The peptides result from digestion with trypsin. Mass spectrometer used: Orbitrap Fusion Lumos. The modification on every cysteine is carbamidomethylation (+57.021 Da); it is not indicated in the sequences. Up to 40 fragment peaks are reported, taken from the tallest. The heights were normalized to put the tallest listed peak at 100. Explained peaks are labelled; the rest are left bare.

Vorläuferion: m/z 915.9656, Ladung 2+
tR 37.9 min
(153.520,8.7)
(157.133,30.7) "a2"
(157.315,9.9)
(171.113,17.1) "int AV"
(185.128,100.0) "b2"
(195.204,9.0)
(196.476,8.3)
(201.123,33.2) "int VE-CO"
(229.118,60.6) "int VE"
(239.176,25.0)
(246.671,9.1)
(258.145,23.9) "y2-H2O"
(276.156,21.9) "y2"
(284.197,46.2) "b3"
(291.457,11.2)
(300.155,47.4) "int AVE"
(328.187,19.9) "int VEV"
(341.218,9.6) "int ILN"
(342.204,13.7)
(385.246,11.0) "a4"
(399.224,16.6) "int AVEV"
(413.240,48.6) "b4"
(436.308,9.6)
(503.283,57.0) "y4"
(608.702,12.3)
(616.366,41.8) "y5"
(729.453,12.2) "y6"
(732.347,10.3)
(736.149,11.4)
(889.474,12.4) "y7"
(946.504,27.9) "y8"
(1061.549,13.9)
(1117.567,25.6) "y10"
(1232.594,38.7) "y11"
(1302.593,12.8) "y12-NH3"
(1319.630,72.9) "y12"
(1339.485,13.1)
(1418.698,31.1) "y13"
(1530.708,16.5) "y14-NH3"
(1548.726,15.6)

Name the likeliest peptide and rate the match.
1. IAVEVSDGNGCILNLEK (very strong, 99%)

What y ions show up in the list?
y2, y4, y5, y6, y7, y8, y10, y11, y12 and y13.

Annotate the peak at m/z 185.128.
The m/z 185.128 peak is b2, meaning the first 2 residues (IA), charge 1+.

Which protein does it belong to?
Two component regulator three Y domain protein (Fjoh_0602, A5FMD2), residues 2060 to 2076.

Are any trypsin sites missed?
There are none.